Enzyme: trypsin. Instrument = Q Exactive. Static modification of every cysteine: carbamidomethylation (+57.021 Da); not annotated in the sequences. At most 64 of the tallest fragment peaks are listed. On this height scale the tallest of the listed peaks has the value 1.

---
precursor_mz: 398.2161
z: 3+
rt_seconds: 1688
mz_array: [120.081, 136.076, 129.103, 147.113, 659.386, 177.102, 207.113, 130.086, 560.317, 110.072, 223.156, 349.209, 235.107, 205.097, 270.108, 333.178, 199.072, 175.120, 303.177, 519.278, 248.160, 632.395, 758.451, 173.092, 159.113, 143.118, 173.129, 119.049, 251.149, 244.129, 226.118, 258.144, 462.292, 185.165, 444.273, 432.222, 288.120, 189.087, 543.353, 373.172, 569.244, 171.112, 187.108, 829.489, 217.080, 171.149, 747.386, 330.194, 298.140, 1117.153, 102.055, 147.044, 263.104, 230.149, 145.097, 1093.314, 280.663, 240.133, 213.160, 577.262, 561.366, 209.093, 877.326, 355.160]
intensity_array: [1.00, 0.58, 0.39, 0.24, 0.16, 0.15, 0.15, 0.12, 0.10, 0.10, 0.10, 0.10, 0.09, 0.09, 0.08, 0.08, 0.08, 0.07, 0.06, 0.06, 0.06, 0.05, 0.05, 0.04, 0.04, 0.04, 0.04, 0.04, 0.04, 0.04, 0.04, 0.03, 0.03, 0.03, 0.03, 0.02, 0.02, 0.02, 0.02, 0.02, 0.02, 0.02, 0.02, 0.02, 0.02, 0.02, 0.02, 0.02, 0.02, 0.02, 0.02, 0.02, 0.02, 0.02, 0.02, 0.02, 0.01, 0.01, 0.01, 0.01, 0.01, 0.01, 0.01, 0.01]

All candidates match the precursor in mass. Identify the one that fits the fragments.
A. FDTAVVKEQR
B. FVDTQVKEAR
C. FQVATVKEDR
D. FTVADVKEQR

FDTAVVKEQR, option A. Ion matches (b and y): 10 for A, 1 for B, 2 for C and 7 for D.

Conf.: 99%
Assigned peaks:
- F immonium, 120.081
- y5, 659.386
- y4, 560.317
- a2, 235.107
- internal DTA-H2O, 270.108
- y1, 175.120
- y2, 303.177
- y6, 758.451
- y3, 432.222
- internal DTA, 288.120
- y7, 829.489
- y5(2+), 330.194
- E immonium, 102.055
- b2, 263.104
- y4(2+), 280.663
Apparently also in the isolation window: YAVITTK (2+, m/z 398.23): y1 147.113, y2 248.160, y3 349.209, y4 462.292, y5 561.366, y6 632.395